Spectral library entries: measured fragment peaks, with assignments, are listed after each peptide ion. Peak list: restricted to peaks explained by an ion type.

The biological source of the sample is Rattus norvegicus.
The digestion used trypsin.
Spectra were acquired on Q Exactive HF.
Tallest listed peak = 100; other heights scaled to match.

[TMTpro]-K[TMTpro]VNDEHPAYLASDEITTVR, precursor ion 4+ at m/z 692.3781
110.071 ... 58.4 (imm(H))
136.076 ... 10.0 (imm(Y))
141.102 ... 11.3 (int PA-CO)
169.097 ... 17.2 (int PA)
175.119 ... 14.4 (y1)
267.109 ... 4.1 (int EH)
305.214 ... 6.4 (intact tag)
332.161 ... 12.6 (int PAY)
476.283 ... 5.4 (y4)
589.367 ... 9.0 (y5)
718.410 ... 20.8 (y6)
833.433 ... 9.8 (y7)
920.468 ... 34.7 (y8)
973.492 ... 4.2 (y9-H2O)
991.506 ... 53.7 (y9)
1065.654 ... 47.7 (b4)
1104.590 ... 29.5 (y10)
1166.702 ... 14.0 (a5)
1194.698 ... 100.0 (b5)
1267.654 ... 32.0 (y11)
1303.761 ... 38.2 (a6)
1331.756 ... 82.3 (b6)
1338.691 ... 13.0 (y12)
1428.809 ... 13.2 (b7)
1435.744 ... 21.5 (y13)
1471.851 ... 9.4 (a8)
1499.847 ... 34.3 (b8)
1634.916 ... 12.5 (a9)
1662.910 ... 14.5 (b9)
Match probability: 99%

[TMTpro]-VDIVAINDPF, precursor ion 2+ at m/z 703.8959
120.081 ... 6.0 (imm(F))
157.133 ... 6.6 (int AI-CO)
166.086 ... 3.1 (y1)
185.092 ... 8.0 (int DP-CO)
185.128 ... 4.0 (int AI)
202.082 ... 1.2 (int ND-CO)
213.087 ... 5.4 (int DP)
228.134 ... 2.0 (int IN)
230.077 ... 3.6 (int ND)
263.139 ... 100.0 (y2)
305.214 ... 4.1 (intact tag)
343.161 ... 4.3 (int IND)
376.288 ... 4.9 (a1)
378.166 ... 8.2 (y3)
404.283 ... 14.6 (b1)
414.198 ... 2.0 (int AIND)
519.309 ... 51.3 (b2)
604.398 ... 5.8 (a3)
632.393 ... 74.2 (b3)
731.462 ... 71.8 (b4)
774.504 ... 2.8 (a5)
802.499 ... 77.1 (b5)
887.587 ... 2.6 (a6)
915.583 ... 12.0 (b6)
1029.625 ... 4.8 (b7)
1127.627 ... 3.0 (b8-NH3)
1144.652 ... 14.0 (b8)
Match probability: 99%

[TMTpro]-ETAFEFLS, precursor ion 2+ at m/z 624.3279
120.081 ... 100.0 (imm(F))
201.123 ... 4.2 (y2-H2O)
219.134 ... 4.7 (y2)
233.165 ... 5.3 (int FL-CO)
249.123 ... 2.6 (int FE-CO)
261.160 ... 2.1 (int FL)
277.118 ... 7.3 (int FE)
305.214 ... 4.5 (intact tag)
348.192 ... 1.1 (y3-H2O)
406.262 ... 1.2 (a1)
434.257 ... 7.7 (b1)
517.294 ... 1.6 (b2-H2O)
535.304 ... 8.3 (b2)
578.346 ... 3.0 (a3)
588.331 ... 3.0 (b3-H2O)
606.341 ... 43.3 (b3)
725.415 ... 6.0 (a4)
735.398 ... 1.1 (b4-H2O)
753.410 ... 37.8 (b4)
854.457 ... 10.7 (a5)
864.447 ... 1.6 (b5-H2O)
882.452 ... 85.6 (b5)
1001.526 ... 6.7 (a6)
1029.521 ... 13.0 (b6)
Match probability: 99%

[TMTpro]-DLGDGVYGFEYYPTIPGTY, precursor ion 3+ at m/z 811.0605
120.081 ... 100.0 (imm(F))
136.076 ... 58.0 (imm(Y))
155.081 ... 14.3 (int PG)
177.102 ... 7.4 (int GF-CO)
181.097 ... 14.3 (int PT-H2O)
182.081 ... 9.6 (y1)
199.108 ... 5.5 (int PT)
205.097 ... 5.0 (int GF)
256.129 ... 18.4 (int PGT)
265.118 ... 10.2 (y2-H2O)
277.117 ... 7.7 (int FE)
283.128 ... 10.4 (y2)
305.214 ... 8.9 (intact tag)
322.140 ... 6.4 (y3-H2O)
419.192 ... 18.3 (y4-H2O)
420.241 ... 7.1 (b1)
437.203 ... 37.5 (y4)
497.203 ... 5.3 (int YGFE)
533.325 ... 5.6 (b2)
562.351 ... 10.2 (a3)
705.373 ... 14.5 (b4)
762.395 ... 39.5 (b5)
833.468 ... 13.8 (a6)
861.463 ... 70.2 (b6)
1024.527 ... 25.0 (b7)
1074.516 ... 14.6 (y9)
1081.548 ... 34.8 (b8)
1228.613 ... 5.7 (b9)
1357.660 ... 17.8 (b10)
1520.720 ... 7.1 (b11)
Match probability: 99%

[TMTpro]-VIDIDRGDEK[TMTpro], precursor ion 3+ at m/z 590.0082
305.214 ... 8.4 (intact tag)
376.288 ... 4.5 (a1)
404.283 ... 12.8 (b1)
451.320 ... 13.6 (y1)
517.367 ... 4.7 (b2)
562.351 ... 2.2 (y2-H2O)
580.362 ... 10.0 (y2)
632.394 ... 28.6 (b3)
745.479 ... 2.7 (b4)
752.411 ... 8.3 (y4)
860.503 ... 9.8 (b5)
908.511 ... 12.9 (y5)
1016.605 ... 4.7 (b6)
1136.621 ... 25.8 (y7)
1188.652 ... 11.9 (b8)
1317.699 ... 5.4 (b9)
1364.731 ... 4.7 (y9)
1768.009 ... 100.0 (precursor)
Match probability: 99%

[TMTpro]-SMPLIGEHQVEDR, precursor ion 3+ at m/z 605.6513
110.071 ... 45.3 (imm(H))
158.092 ... 10.4 (y1-NH3)
175.119 ... 30.7 (y1)
183.149 ... 8.5 (int PL-CO)
211.144 ... 6.2 (int PL)
266.125 ... 5.9 (int HQ)
290.146 ... 16.5 (y2)
305.214 ... 4.7 (intact tag)
324.130 ... 4.3 (int GEH)
392.246 ... 21.8 (b1)
419.188 ... 7.5 (y3)
452.189 ... 5.9 (int GEHQ)
495.292 ... 7.4 (a2)
505.276 ... 5.7 (b2-H2O)
518.257 ... 19.8 (y4)
523.287 ... 100.0 (b2)
620.339 ... 11.8 (b3)
628.305 ... 6.3 (y5-H2O)
629.288 ... 9.1 (y5-NH3)
646.315 ... 33.1 (y5)
646.833 ... 7.6 (y11^2)
705.429 ... 20.6 (a4)
733.424 ... 75.8 (b4)
783.374 ... 57.6 (y6)
818.512 ... 3.8 (a5)
846.508 ... 11.6 (b5)
894.406 ... 4.4 (y7-H2O)
903.529 ... 10.7 (b6)
912.417 ... 12.2 (y7)
951.427 ... 3.3 (y8-H2O)
952.413 ... 6.7 (y8-NH3)
969.438 ... 98.2 (y8)
1004.579 ... 3.5 (a7)
1032.572 ... 18.1 (b7)
1082.522 ... 41.9 (y9)
1169.631 ... 6.7 (b8)
1195.606 ... 11.2 (y10)
1292.660 ... 31.4 (y11)
1297.689 ... 7.9 (b9)
1423.700 ... 5.2 (y12)
1814.938 ... 18.8 (precursor)
Match probability: 99%